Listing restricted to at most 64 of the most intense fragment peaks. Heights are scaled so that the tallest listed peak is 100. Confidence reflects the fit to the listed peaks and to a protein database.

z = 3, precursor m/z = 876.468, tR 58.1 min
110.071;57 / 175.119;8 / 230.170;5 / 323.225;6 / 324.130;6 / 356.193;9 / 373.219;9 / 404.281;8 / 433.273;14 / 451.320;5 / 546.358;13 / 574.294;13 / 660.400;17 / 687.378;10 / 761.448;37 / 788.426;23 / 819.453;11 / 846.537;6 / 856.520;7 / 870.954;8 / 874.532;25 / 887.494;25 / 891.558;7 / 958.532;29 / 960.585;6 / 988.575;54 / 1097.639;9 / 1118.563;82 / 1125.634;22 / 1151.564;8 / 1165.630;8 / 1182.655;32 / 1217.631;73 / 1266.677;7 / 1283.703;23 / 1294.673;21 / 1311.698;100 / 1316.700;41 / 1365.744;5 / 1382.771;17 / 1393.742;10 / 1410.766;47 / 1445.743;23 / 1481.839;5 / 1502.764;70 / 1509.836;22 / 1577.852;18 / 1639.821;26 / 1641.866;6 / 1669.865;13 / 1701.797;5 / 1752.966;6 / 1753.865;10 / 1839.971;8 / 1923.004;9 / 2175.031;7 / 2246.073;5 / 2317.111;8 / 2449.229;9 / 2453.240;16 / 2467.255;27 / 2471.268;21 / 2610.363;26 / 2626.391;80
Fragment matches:
1311.70 b(9)
1118.56 y(10)
1217.63 y(11)
1502.76 y(14)
110.07 Imm-H
988.58 b(6)
1410.77 b(10)
1316.70 y(12)
761.45 b(4)
1182.66 b(8)
958.53 y(9)
1639.82 y(15)
874.53 b(5)
887.49 y(8)
788.43 y(7)
1445.74 y(13)
1283.70 a(9)
1125.63 b(7)
1509.84 b(11)
1294.67 b(9)-NH3
660.40 b(3)
1382.77 a(10)
433.27 b(1)
1669.87 b(12)
574.29 y(5)
546.36 b(2)
687.38 y(6)
1393.74 b(10)-NH3
1753.87 y(16)
1097.64 a(7)
1923.00 b(15)-H2O
356.19 y(3)-NH3
373.22 y(3)
870.95 b(13)++
1165.63 b(8)-NH3
1839.97 b(14)
175.12 y(1)
856.52 b(5)-H2O
324.13 int HGE
960.59 a(6)
1641.87 a(12)
846.54 a(5)
1481.84 a(11)
Assignment: [TMTpro]-QINTLNHGEVVC[Carbamidomethyl]AVTISNPTR (near certain, 99%)
Elemental formula: C105[13C]7H188N32[15N]2O36S | Theoretical neutral mass: 2626.3822 Da | Bond coverage: 18 of 20 | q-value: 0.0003 | Precursor neutral mass: 2626.382 Da | Stretches of unproven order: S17-N18, P19-T20

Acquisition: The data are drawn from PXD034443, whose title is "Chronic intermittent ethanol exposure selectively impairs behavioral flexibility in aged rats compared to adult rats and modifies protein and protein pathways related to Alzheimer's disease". Sampled organism(s): Rattus norvegicus. Recorded for this sample: material: hippocampus; time: aged (70 weeks old at start); tmt mix: ethanol gavage and water gavage rats; fraction: 2. Peptides were generated by digestion with trypsin. The experiment used Q Exactive HF as its mass spectrometer.